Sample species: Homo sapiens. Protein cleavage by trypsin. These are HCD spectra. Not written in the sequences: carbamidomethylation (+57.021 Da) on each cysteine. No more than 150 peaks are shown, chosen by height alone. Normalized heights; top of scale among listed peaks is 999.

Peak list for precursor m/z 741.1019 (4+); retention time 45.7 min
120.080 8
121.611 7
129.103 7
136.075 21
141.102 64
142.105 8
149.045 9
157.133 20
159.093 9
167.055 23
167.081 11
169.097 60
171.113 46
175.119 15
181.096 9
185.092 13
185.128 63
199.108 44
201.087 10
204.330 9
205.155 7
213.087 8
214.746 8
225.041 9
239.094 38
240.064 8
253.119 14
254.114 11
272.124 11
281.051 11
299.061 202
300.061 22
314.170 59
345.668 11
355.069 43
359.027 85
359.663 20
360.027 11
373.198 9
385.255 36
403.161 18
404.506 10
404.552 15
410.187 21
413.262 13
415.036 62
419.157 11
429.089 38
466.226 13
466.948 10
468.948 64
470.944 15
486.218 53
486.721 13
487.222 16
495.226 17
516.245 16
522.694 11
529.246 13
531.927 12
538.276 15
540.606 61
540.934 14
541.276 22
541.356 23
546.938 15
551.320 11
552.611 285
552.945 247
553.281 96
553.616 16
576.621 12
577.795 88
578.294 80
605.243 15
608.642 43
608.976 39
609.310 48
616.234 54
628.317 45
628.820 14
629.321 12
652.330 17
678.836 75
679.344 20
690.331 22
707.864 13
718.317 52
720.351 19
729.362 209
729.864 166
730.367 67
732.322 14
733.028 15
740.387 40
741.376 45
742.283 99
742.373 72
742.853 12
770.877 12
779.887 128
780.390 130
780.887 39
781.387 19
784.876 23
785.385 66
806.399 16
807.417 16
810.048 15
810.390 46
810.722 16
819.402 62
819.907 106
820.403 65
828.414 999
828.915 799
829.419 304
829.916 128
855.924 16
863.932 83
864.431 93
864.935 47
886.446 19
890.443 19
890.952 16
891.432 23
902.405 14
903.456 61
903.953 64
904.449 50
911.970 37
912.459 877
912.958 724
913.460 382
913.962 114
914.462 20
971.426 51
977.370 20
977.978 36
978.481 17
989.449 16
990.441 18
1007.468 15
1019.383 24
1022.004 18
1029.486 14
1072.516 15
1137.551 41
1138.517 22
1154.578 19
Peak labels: y1 (175.119) | y3 (385.255) | y4 (541.356) | y9 (1154.578) | y9²⁺ (577.795) | y10²⁺ (628.317) | y11²⁺ (678.836) | y12²⁺ (729.362) | y13²⁺ (779.887) | y14²⁺ (828.414) | y14³⁺ (552.611) | y15²⁺ (863.932) | y16²⁺ (912.459) | y16³⁺ (608.642) | y17²⁺ (977.978) | b2 (185.128) | b3 (314.170) | b6 (718.317) | y9-NH3 (1137.551) | y13-H2O²⁺ (770.877) | y14-H2O²⁺ (819.402) | y14-NH3²⁺ (819.907) | y16-H2O²⁺ (903.456) | b8-H2O (902.405) | a2 (157.133) | a6 (690.331) | PA-CO internal (141.102) | PA internal (169.097) | PT-CO internal (171.113) | PT-H2O internal (181.096) | PT internal (199.108) | AE internal (201.087) | AEM(+15.99)A internal (419.157) | imm W (159.093) | PA-CO internal isotope (142.105) | y14³⁺ isotope (552.945) | y14³⁺ 2nd isotope (553.281) | y14³⁺ 3rd isotope (553.616) | y9²⁺ isotope (578.294) | y16³⁺ isotope (608.976) | y16³⁺ 2nd isotope (609.310) | y10²⁺ isotope (628.820) | y10²⁺ 2nd isotope (629.321) | y11²⁺ isotope (679.344) | y12²⁺ isotope (729.864) | y12²⁺ 2nd isotope (730.367) | y13²⁺ isotope (780.390) | y13²⁺ 2nd isotope (780.887) | y13²⁺ 3rd isotope (781.387) | y14-NH3²⁺ isotope (820.403) | y14²⁺ isotope (828.915) | y14²⁺ 2nd isotope (829.419) | y14²⁺ 3rd isotope (829.916) | y15²⁺ isotope (864.431) | y15²⁺ 2nd isotope (864.935) | y16-H2O²⁺ isotope (903.953) | y16-H2O²⁺ 2nd isotope (904.449) | y16²⁺ isotope (912.958) | y16²⁺ 2nd isotope (913.460) | y16²⁺ 3rd isotope (913.962) | y17²⁺ isotope (978.481)
Matches:
1) LAEM(+15.99)AWTTSMPAPTTTTPEEEERPLR	high
Mods: oxidation on M4
Precursor error: -3.7 ppm
Share of listed intensity explained: 77%
Backbone bonds with an ion: 15 of 25
Protein: Soluble scavenger receptor cysteine-rich domain-containing protein SSC5D (SSC5D, A1L4H1)
Observed mass: 2960.378 Da
Residues the ladder does not order: L1-A2, M4-W6, T7-S9, P18-E22, P24-L25